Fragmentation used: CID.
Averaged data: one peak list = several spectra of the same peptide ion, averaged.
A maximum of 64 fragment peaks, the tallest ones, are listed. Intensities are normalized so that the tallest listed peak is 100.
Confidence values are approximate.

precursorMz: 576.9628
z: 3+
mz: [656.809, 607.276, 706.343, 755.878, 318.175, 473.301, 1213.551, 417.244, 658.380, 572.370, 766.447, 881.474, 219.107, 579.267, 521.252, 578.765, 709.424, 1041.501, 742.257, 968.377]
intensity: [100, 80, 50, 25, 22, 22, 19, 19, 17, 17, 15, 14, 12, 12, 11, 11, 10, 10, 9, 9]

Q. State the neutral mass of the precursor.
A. Taking the proton mass 1.00728 off the m/z and then multiplying by 3 gives 1727.867 Da.

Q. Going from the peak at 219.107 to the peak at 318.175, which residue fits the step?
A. The interval measures 99.068 and matches valine (V), residue mass 99.068.

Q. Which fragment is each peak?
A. 656.809 y13^2 | 607.276 y12^2 | 706.343 y14^2 | 755.878 y15^2 | 318.175 b3 | 473.301 y5 | 1213.551 y12 | 417.244 b4 | 572.370 y6 | 766.447 y8 | 881.474 y9 | 219.107 b2 | 579.267 y11^2 M+1 | 521.252 y10^2 | 578.765 y11^2 | 709.424 y7 | 1041.501 y10

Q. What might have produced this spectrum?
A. AFVVVGDC[+57.0215]DGHVGLGVK (confidence 0.99)